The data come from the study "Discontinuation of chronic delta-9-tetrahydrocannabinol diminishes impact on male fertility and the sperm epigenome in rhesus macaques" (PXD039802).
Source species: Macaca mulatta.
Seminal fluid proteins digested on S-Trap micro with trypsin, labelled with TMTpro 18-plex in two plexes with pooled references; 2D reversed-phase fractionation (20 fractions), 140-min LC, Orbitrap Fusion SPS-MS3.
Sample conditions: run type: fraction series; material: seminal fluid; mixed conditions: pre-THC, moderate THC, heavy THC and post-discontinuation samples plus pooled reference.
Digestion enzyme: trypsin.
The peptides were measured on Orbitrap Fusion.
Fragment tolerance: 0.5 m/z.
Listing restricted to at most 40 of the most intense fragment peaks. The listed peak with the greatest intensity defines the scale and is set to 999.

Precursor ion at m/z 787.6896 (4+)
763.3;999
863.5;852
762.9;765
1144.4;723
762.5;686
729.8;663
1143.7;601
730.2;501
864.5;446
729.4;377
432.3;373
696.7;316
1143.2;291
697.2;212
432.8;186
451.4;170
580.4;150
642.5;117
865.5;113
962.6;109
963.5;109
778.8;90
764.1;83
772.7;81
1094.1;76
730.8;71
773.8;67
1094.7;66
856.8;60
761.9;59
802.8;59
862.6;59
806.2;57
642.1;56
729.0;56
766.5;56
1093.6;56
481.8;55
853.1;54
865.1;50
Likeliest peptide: [TMTpro]-K[TMTpro]LGQSLDC[Carbamidomethyl]NAEVYVVPWEK[TMTpro], fairly confident, 90%
Chemical formula: C124[13C]21H230N28[15N]6O40S
Share of listed intensity explained: 34%
Cleavages seen: 6 of 18
Taxon: Macaca mulatta
Neutral mass: 3146.729 Da
Ion assignments:
mz,ion
432.3,y4++
451.4,y1
481.8,y5++
580.4,y2
762.9,y10++
766.5,y3
863.5,y4
864.5,y4 iso1
962.6,y5
1093.6,b14++
1094.7,a5
1143.2,b15++